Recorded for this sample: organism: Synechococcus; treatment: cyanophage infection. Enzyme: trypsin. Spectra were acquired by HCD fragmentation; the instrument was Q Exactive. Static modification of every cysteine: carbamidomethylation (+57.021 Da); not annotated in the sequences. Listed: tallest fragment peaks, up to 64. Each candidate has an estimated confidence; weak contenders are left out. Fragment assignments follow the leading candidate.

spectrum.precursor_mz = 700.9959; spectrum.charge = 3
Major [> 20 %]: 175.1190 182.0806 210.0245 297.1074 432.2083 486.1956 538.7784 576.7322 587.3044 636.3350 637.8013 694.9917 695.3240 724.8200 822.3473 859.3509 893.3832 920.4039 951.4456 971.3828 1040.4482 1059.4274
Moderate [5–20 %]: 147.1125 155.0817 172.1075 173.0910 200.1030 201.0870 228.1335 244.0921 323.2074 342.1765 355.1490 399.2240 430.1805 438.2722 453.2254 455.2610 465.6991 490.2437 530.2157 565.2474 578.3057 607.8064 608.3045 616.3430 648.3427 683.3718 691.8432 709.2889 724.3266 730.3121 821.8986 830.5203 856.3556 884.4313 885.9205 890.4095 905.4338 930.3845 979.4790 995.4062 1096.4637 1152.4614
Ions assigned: 147.1125 y1 +K, 636.3350 y6, 905.4338 y9 +PGD, 453.2254 y9^2+, 821.8986 y15^2+, 885.9205 y16^2+ +Q, 951.4456 y17^2+ +M, 200.1030 b2 +QA, 724.3266 b13-H2O^2+, 724.8200 b13-NH3^2+, 172.1075 a2, 694.9917 p-H2O^3+, 695.3240 p-NH3^3+
Putative peptide: QAMQSELDRHPGDPYASAK
Match probability: 90%
Formula: C88H137N27O31S | Calculated monoisotopic mass: 2099.9695 Da | Bond coverage: 6 of 18 | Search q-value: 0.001